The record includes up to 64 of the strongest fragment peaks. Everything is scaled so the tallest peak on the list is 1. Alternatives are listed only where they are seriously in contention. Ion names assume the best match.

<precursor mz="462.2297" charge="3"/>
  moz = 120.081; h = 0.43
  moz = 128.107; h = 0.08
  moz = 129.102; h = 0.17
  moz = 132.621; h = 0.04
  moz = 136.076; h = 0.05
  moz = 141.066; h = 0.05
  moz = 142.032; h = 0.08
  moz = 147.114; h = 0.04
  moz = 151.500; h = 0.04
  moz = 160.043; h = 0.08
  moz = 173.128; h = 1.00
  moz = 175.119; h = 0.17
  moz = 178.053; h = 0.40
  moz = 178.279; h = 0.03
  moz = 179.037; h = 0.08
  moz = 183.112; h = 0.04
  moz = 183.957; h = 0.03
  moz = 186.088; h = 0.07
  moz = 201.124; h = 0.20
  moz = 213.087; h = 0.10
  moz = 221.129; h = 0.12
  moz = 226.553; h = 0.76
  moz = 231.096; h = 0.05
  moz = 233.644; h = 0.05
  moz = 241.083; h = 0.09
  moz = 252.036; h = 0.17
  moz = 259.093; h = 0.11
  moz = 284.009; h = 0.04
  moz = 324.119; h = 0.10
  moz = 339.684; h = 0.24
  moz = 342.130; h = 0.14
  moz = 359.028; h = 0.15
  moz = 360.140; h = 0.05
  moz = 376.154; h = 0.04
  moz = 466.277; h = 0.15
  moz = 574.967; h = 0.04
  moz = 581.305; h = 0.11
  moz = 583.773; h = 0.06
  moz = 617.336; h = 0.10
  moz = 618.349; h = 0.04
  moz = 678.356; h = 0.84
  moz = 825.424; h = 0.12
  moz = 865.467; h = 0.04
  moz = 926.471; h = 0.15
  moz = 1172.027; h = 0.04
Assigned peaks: y1 (175.119) | y3 (466.277) | y3^2 (233.644) | y4 (581.305) | y5 (678.356) | y5^2 (339.684) | y6 (825.424) | y7 (926.471) | b2 (201.124) | y9-H2O^2 (583.773) | b2-H2O (183.112) | a2 (173.128) | int(PD) (213.087) | int(ET) (231.096) | int(EE-H2O) (241.083) | int(EE) (259.093) | int(EET-H2O) (342.130) | int(EET) (360.140) | immonium F (120.081) | immonium Y (136.076)
Best candidate: TVEETFPDYKR (secure)
Modified residues: none | Molecular formula: C62H93N15O21 | Monoisotopic mass: 1383.6670 Da | Share of listed intensity explained: 59% | Bonds covered: 7 of 10 | Neutral mass: 1383.667 Da | Order not fixed by the main ion series: T1-V2, Y9-K10

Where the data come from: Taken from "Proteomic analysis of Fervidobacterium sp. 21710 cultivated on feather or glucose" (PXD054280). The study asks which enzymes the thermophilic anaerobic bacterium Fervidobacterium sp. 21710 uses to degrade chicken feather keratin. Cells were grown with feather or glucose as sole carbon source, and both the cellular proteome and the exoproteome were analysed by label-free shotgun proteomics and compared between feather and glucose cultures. Sample conditions: organism: Fervidobacterium sp; strain: DSM 21710; genome: CP126500. Proteins were proteolysed with trypsin. The instrument in this experiment was Orbitrap Exploris 480.